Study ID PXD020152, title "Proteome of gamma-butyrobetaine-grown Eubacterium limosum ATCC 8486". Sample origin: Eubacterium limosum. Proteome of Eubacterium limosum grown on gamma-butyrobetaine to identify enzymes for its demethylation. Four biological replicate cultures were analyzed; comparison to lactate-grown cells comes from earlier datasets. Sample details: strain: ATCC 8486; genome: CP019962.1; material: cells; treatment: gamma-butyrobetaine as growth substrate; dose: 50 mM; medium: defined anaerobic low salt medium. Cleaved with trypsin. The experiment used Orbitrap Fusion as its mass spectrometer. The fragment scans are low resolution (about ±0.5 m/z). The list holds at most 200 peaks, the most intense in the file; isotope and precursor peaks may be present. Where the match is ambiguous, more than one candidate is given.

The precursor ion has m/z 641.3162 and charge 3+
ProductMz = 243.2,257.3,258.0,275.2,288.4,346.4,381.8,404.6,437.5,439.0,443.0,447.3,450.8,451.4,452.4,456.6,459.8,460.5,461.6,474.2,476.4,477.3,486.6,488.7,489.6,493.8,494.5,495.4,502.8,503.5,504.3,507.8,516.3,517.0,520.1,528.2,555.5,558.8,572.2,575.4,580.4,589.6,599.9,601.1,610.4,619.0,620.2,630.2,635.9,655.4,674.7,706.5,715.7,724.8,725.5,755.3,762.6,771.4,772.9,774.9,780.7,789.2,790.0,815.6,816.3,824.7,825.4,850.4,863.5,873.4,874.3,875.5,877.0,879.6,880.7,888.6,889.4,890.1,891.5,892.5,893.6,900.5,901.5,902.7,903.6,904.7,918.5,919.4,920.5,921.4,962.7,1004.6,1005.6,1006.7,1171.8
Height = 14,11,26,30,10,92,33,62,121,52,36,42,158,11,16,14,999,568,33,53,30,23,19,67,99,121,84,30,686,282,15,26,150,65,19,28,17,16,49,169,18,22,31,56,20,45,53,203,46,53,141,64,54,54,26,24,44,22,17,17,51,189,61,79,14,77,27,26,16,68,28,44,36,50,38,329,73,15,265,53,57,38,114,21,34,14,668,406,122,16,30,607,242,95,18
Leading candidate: ERIESFELPDMTQAQK, probability 0.99
Molecular formula: C82H132N22O29S
Mass error: +0.9 ppm
Matched intensity: 61%
Bond coverage: 8 of 15
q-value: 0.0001
Protein match: Trimethylamine methyltransferase (B2M23_02255, A0AAC9QRJ9)
Protein's organism: Eubacterium limosum
Measured neutral mass: 1920.927 Da
Stretches of unproven order: E1-F6, P9-D10, T12-Q13
What each peak is: 275.2 y2 | 346.4 y3 | 381.8 b6^2 | 437.5 b7-H2O^2 | 450.8 y8-H2O^2 | 459.8 y8^2 | 493.8 b8-H2O^2 | 502.8 b8^2 | 516.3 y9^2 | 575.4 y5 | 674.7 b11^2 | 706.5 y6 | 789.2 b13^2 | 824.7 b14^2 | 888.6 b15^2 | 891.5 b7 | 892.5 b7 13C | 900.5 y8-H2O | 901.5 y8-NH3 | 918.5 y8 | 919.4 y8 13C | 1004.6 b8 | 1005.6 b8 13C